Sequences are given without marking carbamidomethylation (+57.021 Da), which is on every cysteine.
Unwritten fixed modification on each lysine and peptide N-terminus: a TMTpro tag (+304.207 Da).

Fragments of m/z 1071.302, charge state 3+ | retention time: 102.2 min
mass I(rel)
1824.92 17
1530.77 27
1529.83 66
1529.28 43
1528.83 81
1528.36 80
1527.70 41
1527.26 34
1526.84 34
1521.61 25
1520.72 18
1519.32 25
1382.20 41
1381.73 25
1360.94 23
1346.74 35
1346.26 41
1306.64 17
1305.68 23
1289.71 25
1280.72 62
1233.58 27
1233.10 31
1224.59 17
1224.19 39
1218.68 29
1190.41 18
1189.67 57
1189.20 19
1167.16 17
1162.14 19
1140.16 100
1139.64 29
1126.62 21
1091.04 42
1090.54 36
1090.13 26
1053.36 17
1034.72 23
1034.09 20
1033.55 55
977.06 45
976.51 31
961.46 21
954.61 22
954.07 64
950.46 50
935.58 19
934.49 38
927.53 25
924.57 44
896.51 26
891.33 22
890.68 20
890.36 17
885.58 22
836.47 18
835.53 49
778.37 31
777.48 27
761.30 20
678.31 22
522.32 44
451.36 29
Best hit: CNVVIAATGDDKVNLVVSLLAK (99%)
Chemical formula: C124[13C]21H250N30[15N]6O41S | Calculated monoisotopic mass: 3210.8832 Da | Share of listed intensity explained: 40% | Cleavages seen: 15 of 21 | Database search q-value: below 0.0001 | Source protein: Trk system potassium uptake protein TrkA (KY5_6007c, A0A291QHV8) | Protein's organism: Streptomyces formicae | Precursor neutral mass: 3210.884 Da | Order not shown by the fragments: C1-V3, T8-D10, K12-V13, N14-L15
Ions assigned: y1+ (451.36), y2+ (522.32), b3+ (678.31), b4+ (777.48), y5+ (835.53), y5+ iso1 (836.47), b5+ (890.68), y11++ (896.51), y6+ (934.49), y6+ iso1 (935.58), y12++ (954.07), b6+ (961.46), b13++ (976.51), y7+ or b14++ (1033.55), b15++ (1090.13), y15++ (1091.04), y16++ (1126.62), b16++ (1139.64), y17++ (1162.14), b17++ (1189.67), y18++ (1218.68), b18++ (1233.10), b19++ (1289.71), b10+ (1305.68), b10+ iso1 (1306.64), b20++ (1346.26), b21++ (1381.73)

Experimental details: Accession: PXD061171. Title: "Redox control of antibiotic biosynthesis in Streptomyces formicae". The sample was sourced from Streptomyces formicae. Conditions of this sample: material: whole-cell biomass; medium: SFM agar; time: 5 days growth. Protease used: trypsin. The peptide ions were fragmented by CID; the mass spectrometer was Orbitrap Eclipse. Fragment m/z values are accurate only to about 0.5.